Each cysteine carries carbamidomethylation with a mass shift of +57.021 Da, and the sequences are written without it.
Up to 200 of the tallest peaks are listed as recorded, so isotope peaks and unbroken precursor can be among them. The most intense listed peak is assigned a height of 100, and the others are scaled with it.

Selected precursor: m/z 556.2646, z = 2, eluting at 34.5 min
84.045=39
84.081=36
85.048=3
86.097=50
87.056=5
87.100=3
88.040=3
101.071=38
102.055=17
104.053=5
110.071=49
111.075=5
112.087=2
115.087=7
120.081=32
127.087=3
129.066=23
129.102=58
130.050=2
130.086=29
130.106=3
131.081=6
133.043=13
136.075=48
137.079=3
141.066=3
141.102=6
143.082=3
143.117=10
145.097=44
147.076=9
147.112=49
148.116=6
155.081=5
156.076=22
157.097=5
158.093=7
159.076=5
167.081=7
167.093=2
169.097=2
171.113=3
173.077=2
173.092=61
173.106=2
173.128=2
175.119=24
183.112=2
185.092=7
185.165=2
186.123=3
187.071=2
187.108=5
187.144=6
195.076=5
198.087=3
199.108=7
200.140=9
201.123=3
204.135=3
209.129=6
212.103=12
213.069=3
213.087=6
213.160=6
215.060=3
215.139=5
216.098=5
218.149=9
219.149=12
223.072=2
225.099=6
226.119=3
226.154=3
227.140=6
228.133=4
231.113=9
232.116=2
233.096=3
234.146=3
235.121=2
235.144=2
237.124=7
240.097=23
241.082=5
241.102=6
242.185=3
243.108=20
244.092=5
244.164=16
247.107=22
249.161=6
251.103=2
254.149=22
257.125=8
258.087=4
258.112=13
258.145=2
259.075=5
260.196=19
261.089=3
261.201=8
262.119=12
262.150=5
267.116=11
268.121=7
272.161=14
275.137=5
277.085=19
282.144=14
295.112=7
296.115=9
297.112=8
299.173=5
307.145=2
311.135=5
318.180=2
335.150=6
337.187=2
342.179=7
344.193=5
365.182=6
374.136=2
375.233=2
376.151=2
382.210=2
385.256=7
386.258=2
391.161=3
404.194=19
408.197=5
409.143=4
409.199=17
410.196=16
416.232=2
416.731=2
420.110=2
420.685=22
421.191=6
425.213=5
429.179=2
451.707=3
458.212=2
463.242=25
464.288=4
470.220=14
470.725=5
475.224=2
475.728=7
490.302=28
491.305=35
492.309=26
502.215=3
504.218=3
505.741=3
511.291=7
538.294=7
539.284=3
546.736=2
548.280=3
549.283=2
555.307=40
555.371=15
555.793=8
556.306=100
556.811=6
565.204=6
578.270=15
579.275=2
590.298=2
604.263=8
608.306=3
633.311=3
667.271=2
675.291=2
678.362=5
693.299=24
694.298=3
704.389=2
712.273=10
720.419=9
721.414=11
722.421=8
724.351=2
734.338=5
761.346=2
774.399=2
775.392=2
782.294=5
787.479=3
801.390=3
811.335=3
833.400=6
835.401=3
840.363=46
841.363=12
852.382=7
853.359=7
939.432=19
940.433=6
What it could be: {"TAVFDDCRK": "firm"}
Calculated mass: 1110.5128 Da
Error: +1.7 ppm
Protein: Syntaxin-binding protein 3 (Stxbp3, Q60770)
Species: Mus musculus
Precursor neutral mass: 1110.515 Da
Order taken from the database: C7-R8
What each peak is:
84.08,Imm-K-NH3
88.04,Imm-D
112.09,Imm-R-NH3
120.08,Imm-F
129.10,y1-H2O
130.09,y1-NH3
130.11,y1-H2O isotope
133.04,Imm-C(cam)
145.10,a2
147.11,y1
148.12,y1 isotope
155.08,b2-H2O
173.09,b2
244.16,a3
254.15,b3-H2O
272.16,b3
318.18,internal AVF
420.69,y6++
421.19,y6++ isotope
463.24,y3
470.22,y7++
470.73,y7++ isotope
505.74,y8++
578.27,y4
579.28,y4 isotope
675.29,y5-H2O
693.30,y5
694.30,y5 isotope
840.36,y6
841.36,y6 isotope
939.43,y7
940.43,y7 isotope

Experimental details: The sample derives from Mus musculus. Experimental condition: genotype: wild type. Protease used: trypsin. Fragmentation: HCD; instrument: Q Exactive Plus.